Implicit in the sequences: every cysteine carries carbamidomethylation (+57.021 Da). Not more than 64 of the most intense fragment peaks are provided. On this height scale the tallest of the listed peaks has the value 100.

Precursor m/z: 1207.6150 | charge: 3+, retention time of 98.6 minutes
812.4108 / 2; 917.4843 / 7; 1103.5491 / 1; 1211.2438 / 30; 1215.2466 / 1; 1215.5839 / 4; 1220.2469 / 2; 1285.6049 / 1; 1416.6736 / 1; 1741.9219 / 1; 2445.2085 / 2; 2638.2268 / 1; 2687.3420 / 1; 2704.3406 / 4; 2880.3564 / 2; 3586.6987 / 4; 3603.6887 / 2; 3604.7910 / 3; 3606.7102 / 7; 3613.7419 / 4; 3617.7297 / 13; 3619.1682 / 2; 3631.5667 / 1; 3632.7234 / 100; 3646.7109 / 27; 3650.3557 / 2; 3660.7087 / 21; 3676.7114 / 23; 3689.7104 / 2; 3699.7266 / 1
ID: QELQEALTSMGLGSLFSSPNLSGVSAVPLQVSSMR - tentative
Peak assignments:
| m/z | ion |
|---|---|
| 917.48 | y8 |
| 2704.34 | b27 |
| 812.41 | b7 |
| 2687.34 | b27-NH3 |
| 1741.92 | y17 |

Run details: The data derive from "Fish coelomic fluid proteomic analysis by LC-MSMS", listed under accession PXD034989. Proteolysis was carried out with trypsin. The peptides were measured on timsTOF Pro.